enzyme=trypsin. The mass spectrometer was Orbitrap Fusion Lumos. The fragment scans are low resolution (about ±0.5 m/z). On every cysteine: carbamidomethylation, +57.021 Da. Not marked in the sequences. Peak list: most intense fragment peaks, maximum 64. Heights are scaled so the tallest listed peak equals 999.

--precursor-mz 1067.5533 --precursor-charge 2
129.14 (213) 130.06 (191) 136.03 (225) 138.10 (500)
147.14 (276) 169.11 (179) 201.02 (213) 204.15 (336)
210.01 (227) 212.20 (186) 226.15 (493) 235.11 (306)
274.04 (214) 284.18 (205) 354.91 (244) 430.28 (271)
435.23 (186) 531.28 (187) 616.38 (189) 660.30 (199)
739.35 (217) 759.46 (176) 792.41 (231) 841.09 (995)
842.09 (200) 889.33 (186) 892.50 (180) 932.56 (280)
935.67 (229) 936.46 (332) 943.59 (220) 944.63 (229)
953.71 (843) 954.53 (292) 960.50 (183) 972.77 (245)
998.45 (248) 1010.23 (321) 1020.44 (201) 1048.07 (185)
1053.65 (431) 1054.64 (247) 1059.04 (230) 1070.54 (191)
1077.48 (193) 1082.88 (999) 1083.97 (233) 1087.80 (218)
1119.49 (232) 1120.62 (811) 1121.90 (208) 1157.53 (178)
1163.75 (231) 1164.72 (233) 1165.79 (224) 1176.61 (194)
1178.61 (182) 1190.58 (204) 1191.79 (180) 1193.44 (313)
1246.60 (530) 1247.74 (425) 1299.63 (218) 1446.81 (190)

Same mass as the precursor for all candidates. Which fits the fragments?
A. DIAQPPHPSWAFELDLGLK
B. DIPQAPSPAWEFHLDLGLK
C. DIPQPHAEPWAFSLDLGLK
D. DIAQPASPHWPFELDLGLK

C
Counting the matched b and y ions gives 8 for A, 6 for B, 11 for C and 5 for D.

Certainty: very high
Peaks accounted for: 129.14 [y1-H2O], 147.14 [y1], 201.02 [a2], 430.28 [y4], 660.30 [a6], 759.46 [b7], 792.41 [y14(2+)], 841.09 [y15(2+)], 892.50 [y8], 953.71 [y17(2+)], 1010.23 [y18(2+)], 1246.60 [y11], 1247.74 [y11 M+1], 1446.81 [y13]